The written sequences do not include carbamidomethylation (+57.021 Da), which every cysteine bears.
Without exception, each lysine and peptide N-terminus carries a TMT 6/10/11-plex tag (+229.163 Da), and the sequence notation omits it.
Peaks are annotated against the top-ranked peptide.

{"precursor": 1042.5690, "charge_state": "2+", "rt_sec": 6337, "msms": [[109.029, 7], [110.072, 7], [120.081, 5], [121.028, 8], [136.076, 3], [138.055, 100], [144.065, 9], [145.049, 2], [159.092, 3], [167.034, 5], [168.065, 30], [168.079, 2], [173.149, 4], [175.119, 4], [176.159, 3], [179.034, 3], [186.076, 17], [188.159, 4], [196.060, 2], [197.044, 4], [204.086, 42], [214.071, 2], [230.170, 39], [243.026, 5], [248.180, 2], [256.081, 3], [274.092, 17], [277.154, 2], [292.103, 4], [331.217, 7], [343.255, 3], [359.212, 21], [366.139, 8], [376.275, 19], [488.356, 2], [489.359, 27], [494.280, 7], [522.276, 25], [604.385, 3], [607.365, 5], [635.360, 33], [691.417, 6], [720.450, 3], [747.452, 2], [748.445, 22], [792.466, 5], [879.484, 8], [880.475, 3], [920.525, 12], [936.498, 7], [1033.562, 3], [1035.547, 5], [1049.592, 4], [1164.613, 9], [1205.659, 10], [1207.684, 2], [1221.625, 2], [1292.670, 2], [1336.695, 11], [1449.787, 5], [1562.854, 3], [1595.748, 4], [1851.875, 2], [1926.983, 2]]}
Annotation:
- y1 +K, 376.275
- y2 +L, 489.359
- y3 +D, 604.385
- y4 +S, 691.417
- y5 +T, 792.466
- y7 +GA, 920.525
- y8 +D, 1035.547
- y10 +GL, 1205.659
- y11 +M, 1336.695
- y12 +I, 1449.787
- y13 +L, 1562.854
- b1 +E, 359.212
- b2 +Y, 522.276
- b3 +L, 635.360
- b4 +I, 748.445
- b5 +M, 879.484
- b6 +G, 936.498
- b7 +L, 1049.592
- b8 +D, 1164.613
- b9 +G, 1221.625
- b10 +A, 1292.670
- a1, 331.217
- a2, 494.280
- a3, 607.365
- a4, 720.450
- p-H2O^2, 1033.562
- internal YL, 277.154
- imm(Y), 136.076
- cleaved tag, 230.170
Interpretation: EYLIMGLDGATSDLK
ID confidence: 99%
Modified residues: only the fixed ones | Error: -2.0 ppm | Bonds covered: 14 of 14 | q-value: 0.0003

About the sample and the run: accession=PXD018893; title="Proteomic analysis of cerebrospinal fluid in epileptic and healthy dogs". The specimen is from Canis lupus familiaris. Recorded for this sample: material: cerebrospinal fluid. enzyme=trypsin. Mass spectrometer used: Q Exactive Plus.